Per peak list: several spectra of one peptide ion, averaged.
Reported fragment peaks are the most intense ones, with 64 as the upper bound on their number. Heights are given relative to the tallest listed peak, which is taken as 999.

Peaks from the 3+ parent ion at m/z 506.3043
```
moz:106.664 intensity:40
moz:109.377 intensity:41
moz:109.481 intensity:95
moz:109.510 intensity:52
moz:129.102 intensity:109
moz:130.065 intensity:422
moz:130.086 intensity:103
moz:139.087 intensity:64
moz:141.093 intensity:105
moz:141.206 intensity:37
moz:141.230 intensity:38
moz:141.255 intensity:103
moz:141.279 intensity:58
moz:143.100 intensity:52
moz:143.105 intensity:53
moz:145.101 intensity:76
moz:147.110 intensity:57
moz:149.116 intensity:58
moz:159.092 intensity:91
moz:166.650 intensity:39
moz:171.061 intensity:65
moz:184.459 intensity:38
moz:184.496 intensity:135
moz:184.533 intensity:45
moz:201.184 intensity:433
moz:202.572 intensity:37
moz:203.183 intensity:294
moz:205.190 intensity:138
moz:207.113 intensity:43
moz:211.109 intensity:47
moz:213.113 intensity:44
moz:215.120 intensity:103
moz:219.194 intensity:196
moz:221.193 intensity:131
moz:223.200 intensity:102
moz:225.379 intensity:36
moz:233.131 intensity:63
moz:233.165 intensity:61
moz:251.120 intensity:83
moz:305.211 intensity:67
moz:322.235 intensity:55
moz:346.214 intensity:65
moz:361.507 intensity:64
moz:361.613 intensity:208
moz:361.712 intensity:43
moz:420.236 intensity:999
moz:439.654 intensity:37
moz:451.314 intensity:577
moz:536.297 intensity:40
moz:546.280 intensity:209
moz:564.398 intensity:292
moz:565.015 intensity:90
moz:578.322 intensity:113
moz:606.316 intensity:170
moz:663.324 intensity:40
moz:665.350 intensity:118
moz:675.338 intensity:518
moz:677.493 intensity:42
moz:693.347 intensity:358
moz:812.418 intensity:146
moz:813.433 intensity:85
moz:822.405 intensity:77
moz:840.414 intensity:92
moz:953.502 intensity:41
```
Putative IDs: {"[iTRAQ8plex]-DWSFILK[iTRAQ8plex]": 0.99}
Modified residues: an iTRAQ 8-plex tag on the N-terminus and an iTRAQ 8-plex tag on K7
Molecular formula: C59[13C]14H113N15[15N]2O17
Monoisotopic mass: 1515.8911 Da
Protein match: Aspartate aminotransferase, chloroplastic (ASP5, P46248)
Residues: 390-396
Annotation:
y1 +K[iTRAQ8plex]	451.314
y2 +L	564.398
y3 +I	677.493
b1 +[iTRAQ8plex]-D	420.236
b2 +W	606.316
b3 +S	693.347
b4 +F	840.414
b5 +I	953.502
b3-H2O	675.338
b4-H2O	822.405
a2	578.322
a3	665.350
a4	812.418
imm(W)	159.092
tag ion	305.211
a4 iso1	813.433

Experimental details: Species sampled: Arabidopsis thaliana. Peptides were fragmented with HCD.